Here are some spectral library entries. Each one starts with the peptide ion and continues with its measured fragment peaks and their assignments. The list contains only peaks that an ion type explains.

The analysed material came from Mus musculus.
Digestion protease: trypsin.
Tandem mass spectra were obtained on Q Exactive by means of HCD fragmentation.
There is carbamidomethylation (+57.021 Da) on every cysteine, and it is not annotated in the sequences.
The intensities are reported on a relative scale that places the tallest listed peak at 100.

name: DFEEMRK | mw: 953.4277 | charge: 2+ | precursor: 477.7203
Product m/z	norm. int.	Ion
84.04	5	Imm-E-H2O
84.08	21	Imm-K-NH3
88.04	11	a1
102.06	10	Imm-E
104.05	9	Imm-M
120.08	30	Imm-F
129.10	24	y1-H2O
130.09	17	y1-NH3
147.11	28	y1
235.11	100	a2
249.12	4	internal FE-CO
263.10	15	b2
277.12	4	internal FE
303.21	4	y2
337.67	9	y5-H2O^2+
346.67	4	y5^2+
420.21	11	y6^2+
434.25	14	y3
469.21	3	precursor-NH3^2+
546.23	3	internal EEMR
563.30	20	y4
674.33	7	y5-H2O
692.34	34	y5
END
Confidence in the match: 0.90